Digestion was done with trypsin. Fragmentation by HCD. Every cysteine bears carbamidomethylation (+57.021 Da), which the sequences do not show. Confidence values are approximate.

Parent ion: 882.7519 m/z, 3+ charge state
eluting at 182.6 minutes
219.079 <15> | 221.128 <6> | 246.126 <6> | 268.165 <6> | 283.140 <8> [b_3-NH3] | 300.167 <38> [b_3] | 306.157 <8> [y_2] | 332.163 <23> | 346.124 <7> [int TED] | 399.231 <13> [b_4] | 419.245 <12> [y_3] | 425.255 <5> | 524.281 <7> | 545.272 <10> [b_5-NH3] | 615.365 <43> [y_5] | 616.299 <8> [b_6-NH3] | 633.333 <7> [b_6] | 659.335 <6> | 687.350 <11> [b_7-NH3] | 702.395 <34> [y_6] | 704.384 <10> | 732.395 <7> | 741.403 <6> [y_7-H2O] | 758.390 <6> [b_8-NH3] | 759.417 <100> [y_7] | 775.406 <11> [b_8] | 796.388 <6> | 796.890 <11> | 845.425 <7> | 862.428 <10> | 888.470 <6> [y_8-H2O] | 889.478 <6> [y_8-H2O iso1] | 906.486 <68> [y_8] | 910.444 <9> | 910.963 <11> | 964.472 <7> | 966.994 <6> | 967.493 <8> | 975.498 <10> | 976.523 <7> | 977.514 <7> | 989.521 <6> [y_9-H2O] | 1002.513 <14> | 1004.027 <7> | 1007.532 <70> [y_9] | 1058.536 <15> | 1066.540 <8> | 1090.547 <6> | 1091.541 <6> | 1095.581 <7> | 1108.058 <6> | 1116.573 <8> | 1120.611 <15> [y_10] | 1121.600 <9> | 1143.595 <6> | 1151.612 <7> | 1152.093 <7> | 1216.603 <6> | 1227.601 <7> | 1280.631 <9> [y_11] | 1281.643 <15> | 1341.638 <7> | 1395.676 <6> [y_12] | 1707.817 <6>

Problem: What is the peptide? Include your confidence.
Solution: [Carbamyl]-AGKVYAAATEDMDCLTFGSPVLMR, probability 0.99

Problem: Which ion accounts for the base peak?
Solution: The peak at m/z 759.417 is the ion y_7, which here means the last 7 residues (GSPVLMR), charge 1+.